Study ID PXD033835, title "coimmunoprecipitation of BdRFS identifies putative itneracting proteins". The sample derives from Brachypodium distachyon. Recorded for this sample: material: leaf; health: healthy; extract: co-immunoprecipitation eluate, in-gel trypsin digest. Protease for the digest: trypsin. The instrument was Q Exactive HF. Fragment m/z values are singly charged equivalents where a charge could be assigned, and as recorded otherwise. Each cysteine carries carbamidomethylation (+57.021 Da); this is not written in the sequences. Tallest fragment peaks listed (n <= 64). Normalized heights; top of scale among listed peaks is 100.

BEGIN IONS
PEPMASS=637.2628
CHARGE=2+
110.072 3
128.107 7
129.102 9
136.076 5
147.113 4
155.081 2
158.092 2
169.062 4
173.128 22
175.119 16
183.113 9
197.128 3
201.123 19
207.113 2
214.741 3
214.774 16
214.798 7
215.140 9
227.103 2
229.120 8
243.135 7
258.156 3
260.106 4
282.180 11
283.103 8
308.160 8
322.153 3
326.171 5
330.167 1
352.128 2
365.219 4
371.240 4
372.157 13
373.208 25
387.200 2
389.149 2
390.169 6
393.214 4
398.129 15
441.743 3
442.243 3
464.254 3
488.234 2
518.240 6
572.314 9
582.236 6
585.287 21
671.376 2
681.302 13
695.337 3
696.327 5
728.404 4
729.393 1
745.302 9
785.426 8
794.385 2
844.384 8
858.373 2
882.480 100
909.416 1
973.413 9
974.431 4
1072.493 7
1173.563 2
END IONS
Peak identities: 175.12 is y1 | 322.15 is y2 | 582.24 is y4 | 745.30 is y5 | 858.37 is y6 | 973.41 is y7 | 158.09 is y1-NH3 | 258.16 is y2-CH4SO | 387.20 is y3-CH4SO | 518.24 is y4-CH4SO | 681.30 is y5-CH4SO | 794.39 is y6-CH4SO | 909.42 is y7-CH4SO | 169.06 is b2-H2O | 283.10 is b3-H2O | 398.13 is b4-H2O | 136.08 is Imm-Y
Potential peptides: {"EGNDLYMEM[Oxidation]R": 0.80, "EGNDLYM[Oxidation]EMR": 0.15}
Neutral mass: 1272.511 Da